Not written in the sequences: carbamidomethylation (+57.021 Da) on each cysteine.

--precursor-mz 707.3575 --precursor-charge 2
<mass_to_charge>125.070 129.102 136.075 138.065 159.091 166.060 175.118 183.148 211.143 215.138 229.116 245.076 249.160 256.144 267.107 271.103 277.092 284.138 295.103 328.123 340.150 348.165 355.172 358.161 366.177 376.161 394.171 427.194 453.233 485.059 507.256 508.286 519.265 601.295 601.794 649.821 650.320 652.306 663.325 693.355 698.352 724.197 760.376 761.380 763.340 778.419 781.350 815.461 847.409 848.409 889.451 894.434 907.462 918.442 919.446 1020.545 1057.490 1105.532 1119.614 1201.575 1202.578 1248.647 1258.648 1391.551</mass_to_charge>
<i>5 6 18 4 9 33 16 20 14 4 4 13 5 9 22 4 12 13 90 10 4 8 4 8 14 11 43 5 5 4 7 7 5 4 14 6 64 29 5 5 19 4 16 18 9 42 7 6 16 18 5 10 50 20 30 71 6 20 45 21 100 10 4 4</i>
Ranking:
  (fo)-HEVLEGNVGYLR	85%
Modified residues: formylation on the N-terminus
Formula: C62H96N18O20
Calculated mass: 1412.7048 Da
Precursor error: -3.1 ppm
Matched intensity: 47%
Bond coverage: 7 of 11
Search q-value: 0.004
Protein: Retinol-binding protein 3 (RBP3, P10745)
Location: 123-134
Taxon: Homo sapiens
Observed mass: 1412.700 Da
Residues the ladder does not order: G6-V8, G9-L11
Marked peaks:
136.08	imm. Y
138.07	a1
166.06	b1
175.12	y1
229.12	int EV
267.11	a2
277.09	b2-H2O
295.10	b2
366.18	a3
376.16	b3-H2O
394.17	b3
507.26	b4
508.29	y4
698.35	precursor-H2O++
778.42	y7
889.45	y8-H2O
907.46	y8
1020.55	y9
1119.61	y10
1248.65	y11

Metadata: The biological material was derived from Homo sapiens. The proteins were cleaved with trypsin. The instrument used was Orbitrap Fusion Lumos.